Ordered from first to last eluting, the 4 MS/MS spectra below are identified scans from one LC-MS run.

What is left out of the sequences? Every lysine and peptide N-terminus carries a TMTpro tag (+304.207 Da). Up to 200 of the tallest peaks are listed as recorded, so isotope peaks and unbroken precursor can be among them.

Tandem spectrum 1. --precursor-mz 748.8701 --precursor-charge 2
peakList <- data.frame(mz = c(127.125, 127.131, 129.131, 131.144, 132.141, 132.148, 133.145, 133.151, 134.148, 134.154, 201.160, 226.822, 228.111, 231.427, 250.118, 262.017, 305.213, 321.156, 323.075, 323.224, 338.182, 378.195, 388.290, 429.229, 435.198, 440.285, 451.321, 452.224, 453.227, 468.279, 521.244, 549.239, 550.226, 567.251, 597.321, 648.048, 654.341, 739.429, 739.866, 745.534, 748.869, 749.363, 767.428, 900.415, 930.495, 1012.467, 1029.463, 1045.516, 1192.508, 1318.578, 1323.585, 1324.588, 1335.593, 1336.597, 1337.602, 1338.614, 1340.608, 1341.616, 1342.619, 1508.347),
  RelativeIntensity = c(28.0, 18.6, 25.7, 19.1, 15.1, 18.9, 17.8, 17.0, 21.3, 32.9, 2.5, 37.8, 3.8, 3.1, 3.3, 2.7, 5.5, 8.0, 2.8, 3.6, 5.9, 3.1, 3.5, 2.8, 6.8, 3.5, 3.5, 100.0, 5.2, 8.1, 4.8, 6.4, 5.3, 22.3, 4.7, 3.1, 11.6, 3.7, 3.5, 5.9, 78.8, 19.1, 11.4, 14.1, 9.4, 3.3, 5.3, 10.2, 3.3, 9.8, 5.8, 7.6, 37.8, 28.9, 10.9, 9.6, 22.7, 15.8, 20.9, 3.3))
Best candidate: YEGLYN[Deamidated]NYR [very high, 99%]
Modifications: deamidation on N6; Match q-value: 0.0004; Order not shown by the fragments: Y8-R9
Assigned peaks: 452.224 y3, 748.869 precursor^2+, 134.154 reporter, 127.125 reporter, 129.131 reporter, 567.251 y4, 134.148 reporter, 131.144 reporter, 132.148 reporter, 127.131 reporter, 133.145 reporter, 133.151 reporter, 132.141 reporter, 900.415 y7, 654.341 b3, 767.428 b4, 1045.516 b6, 930.495 b5, 468.279 b1, 321.156 y2-NH3, 435.198 y3-NH3, 549.239 y4-H2O, 338.182 y2, 305.213 intact tag, 550.226 y4-NH3, 1029.463 y8, 453.227 y3 isotope, 597.321 b2, 739.429 a4, 739.866 precursor-H2O^2+, 440.285 a1

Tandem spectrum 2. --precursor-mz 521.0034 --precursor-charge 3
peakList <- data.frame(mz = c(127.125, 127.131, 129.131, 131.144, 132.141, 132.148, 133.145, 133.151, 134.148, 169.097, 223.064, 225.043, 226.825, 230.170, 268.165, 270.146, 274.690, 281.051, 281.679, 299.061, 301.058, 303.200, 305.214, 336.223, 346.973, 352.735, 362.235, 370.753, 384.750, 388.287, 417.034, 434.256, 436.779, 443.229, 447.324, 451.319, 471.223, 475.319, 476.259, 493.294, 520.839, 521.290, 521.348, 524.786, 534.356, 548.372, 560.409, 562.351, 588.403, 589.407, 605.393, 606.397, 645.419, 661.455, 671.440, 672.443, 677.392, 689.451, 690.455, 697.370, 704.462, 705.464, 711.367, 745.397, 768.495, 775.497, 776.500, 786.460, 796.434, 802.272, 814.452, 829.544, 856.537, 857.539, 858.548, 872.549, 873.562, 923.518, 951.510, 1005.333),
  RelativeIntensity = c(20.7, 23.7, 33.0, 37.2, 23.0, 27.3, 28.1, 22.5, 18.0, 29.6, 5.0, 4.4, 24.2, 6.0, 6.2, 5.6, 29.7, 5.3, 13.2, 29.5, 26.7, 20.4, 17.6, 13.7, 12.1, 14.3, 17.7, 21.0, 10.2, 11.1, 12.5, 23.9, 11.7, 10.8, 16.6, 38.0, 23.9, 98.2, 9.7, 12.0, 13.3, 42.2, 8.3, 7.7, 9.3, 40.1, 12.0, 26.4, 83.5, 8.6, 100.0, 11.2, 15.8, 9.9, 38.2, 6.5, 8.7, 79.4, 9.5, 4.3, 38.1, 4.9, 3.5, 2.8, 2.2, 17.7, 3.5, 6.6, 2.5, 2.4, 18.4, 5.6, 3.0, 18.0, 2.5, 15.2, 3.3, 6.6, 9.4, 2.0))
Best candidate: GLLTPAVAT[Dehydrated]K [high, 90%]
Modifications: dehydration on T9; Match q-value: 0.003; Order not shown by the fragments: none
Assigned peaks: 605.393 y3, 475.319 b2, 588.403 b3, 689.451 b4, 671.440 b4-H2O, 704.462 y4, 451.319 y1, 131.144 reporter, 129.131 reporter, 169.097 int(PA), 133.145 reporter, 132.148 reporter, 127.131 reporter, 132.141 reporter, 133.151 reporter, 127.125 reporter, 303.200 y3^2+, 857.539 b6, 134.148 reporter, 775.497 y5, 362.235 b1, 305.214 intact tag, 447.324 a2, 872.549 y6, 352.735 y4^2+, 560.409 a3, 436.779 y6^2+, 606.397 y3 isotope, 661.455 a4, 690.455 b4 isotope, 534.356 y2, 589.407 b3 isotope, 672.443 b4-H2O isotope, 268.165 int(PAV), 829.544 a6, 270.146 int(TPA), 705.464 y4 isotope, 776.500 y5 isotope, 858.548 b6 isotope, 768.495 b5-H2O

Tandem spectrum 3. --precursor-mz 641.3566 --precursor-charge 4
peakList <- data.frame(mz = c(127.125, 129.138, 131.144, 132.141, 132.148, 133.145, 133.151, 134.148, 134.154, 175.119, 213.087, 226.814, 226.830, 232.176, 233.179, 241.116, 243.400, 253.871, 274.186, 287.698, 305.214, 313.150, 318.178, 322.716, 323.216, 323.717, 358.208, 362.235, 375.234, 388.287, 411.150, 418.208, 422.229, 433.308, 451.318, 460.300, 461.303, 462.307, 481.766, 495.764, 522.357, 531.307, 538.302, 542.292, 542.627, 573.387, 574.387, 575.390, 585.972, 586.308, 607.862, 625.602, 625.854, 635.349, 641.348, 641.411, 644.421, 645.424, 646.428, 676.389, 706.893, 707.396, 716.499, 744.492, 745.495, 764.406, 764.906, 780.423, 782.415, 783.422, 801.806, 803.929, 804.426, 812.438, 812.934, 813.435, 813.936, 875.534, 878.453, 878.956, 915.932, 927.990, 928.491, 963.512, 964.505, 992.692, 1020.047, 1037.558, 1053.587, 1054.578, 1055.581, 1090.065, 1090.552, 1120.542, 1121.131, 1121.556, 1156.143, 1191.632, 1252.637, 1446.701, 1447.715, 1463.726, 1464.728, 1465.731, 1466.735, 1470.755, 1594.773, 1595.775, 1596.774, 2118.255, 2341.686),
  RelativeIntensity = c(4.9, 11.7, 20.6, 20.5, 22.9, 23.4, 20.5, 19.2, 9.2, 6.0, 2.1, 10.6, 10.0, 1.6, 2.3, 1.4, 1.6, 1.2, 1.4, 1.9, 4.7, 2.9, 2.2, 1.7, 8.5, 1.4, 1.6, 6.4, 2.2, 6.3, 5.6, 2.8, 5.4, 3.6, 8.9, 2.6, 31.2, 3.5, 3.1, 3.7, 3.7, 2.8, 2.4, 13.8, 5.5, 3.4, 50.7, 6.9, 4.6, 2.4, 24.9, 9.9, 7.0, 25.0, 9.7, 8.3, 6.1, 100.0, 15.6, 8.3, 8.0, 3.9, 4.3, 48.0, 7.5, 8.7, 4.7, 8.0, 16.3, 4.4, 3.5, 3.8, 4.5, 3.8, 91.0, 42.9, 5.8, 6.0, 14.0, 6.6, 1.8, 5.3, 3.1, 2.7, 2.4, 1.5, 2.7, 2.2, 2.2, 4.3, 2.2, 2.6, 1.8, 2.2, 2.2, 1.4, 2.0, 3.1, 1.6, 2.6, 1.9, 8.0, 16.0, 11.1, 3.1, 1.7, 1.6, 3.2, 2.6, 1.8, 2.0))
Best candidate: GVLAVMPEMDKFPYTVR isolated at M+1 [very high, 99%]
Modifications: only the fixed ones; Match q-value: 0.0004; Order not shown by the fragments: P7-D10
Assigned peaks: 645.424 b4, 574.387 b3, 744.492 b5, 461.303 b2, 635.349 y5, 607.862 y7^2+, 133.145 reporter, 132.148 reporter, 131.144 reporter, 132.141 reporter, 133.151 reporter, 134.148 reporter, 782.415 y6, 646.428 b4 isotope, 129.138 reporter, 134.154 reporter, 764.406 y6-H2O, 745.495 b5 isotope, 575.390 b3 isotope, 362.235 b1, 175.119 y1, 875.534 b6, 127.125 reporter, 305.214 intact tag, 783.422 y6 isotope, 716.499 a5, 433.308 a2, 462.307 b2 isotope, 538.302 y4, 318.178 y5^2+, 375.234 y3, 358.208 y3-NH3, 274.186 y2

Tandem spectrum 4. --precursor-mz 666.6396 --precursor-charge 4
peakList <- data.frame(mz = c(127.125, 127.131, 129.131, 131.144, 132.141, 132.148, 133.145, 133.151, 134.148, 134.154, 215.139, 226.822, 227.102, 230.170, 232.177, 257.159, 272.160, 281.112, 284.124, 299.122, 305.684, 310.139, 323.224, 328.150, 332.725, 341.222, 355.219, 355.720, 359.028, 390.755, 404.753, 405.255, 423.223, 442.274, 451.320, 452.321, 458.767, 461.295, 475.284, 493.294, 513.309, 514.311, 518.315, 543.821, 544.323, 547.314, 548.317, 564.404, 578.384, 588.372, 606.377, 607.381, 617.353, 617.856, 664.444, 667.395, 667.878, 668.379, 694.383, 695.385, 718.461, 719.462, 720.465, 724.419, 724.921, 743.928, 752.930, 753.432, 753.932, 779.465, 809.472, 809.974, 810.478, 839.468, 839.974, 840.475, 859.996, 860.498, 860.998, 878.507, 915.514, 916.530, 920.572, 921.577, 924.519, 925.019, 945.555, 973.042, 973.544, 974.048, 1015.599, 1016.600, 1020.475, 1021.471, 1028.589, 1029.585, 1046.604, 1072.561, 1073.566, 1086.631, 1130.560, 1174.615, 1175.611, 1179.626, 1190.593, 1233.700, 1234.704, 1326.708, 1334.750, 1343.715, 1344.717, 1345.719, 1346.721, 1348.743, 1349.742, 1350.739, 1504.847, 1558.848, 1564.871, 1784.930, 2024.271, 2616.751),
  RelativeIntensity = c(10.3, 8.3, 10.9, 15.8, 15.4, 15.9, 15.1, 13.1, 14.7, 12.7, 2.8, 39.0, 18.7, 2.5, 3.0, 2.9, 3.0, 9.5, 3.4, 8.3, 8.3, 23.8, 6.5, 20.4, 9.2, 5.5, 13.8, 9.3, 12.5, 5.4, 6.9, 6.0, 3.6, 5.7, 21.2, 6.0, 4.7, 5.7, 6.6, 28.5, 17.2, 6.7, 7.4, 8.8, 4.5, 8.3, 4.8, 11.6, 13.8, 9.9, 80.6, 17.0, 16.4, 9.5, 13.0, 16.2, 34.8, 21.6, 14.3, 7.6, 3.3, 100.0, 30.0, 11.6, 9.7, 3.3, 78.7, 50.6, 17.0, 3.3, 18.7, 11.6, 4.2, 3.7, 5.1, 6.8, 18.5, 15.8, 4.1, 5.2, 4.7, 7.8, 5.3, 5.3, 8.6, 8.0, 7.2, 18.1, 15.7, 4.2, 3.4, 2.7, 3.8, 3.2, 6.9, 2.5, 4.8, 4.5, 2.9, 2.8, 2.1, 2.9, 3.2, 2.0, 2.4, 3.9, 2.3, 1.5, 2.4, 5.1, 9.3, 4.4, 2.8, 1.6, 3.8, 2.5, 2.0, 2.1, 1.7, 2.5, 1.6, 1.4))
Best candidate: STILPETIGLTFAVHN[Deamidated]GRK [very high, 99%]
Modifications: deamidation on N16; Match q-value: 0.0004; Order not shown by the fragments: S1-T2, G17-R18
Assigned peaks: 719.462 b4, 606.377 b3, 752.930 y11^2+, 753.432 y11^2+ isotope, 720.465 b4 isotope, 493.294 b2, 310.139 int(PET-H2O), 451.320 y1, 328.150 int(PET), 809.472 y12^2+, 227.102 int(PE), 859.996 y13^2+, 973.042 y15^2+, 607.381 b3 isotope, 753.932 y11^2+ 2nd isotope, 617.353 y8^2+, 132.148 reporter, 131.144 reporter, 860.498 y13^2+ isotope, 973.544 y15^2+ isotope, 132.141 reporter, 133.145 reporter, 134.148 reporter, 578.384 a3, 133.151 reporter, 664.444 y3, 134.154 reporter, 724.419 y10^2+, 809.974 y12^2+ isotope, 129.131 reporter, 127.125 reporter, 588.372 b3-H2O, 724.921 y10^2+ isotope, 617.856 y8^2+ isotope, 332.725 y3^2+, 543.821 y7^2+, 924.519 y14^2+, 127.131 reporter, 925.019 y14^2+ isotope, 916.530 y5, 945.555 b6, 1028.589 b7-H2O, 475.284 b2-H2O, 452.321 y1 isotope, 1046.604 b7, 458.767 y5^2+, 915.514 y14-H2O^2+, 544.323 y7^2+ isotope, 810.478 y12^2+ 2nd isotope, 974.048 y15^2+ 2nd isotope, 860.998 y13^2+ 2nd isotope, 1233.700 y8, 1015.599 y6, 779.465 y4, 743.928 y11-H2O^2+, 272.160 int(TIG), 215.139 int(TI), 1086.631 y7, 1016.600 y6 isotope, 1029.585 b7-H2O isotope, 1334.750 y9, 1234.704 y8 isotope, 1504.847 y11

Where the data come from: Protease used: trypsin. Instrument: Orbitrap Fusion Lumos.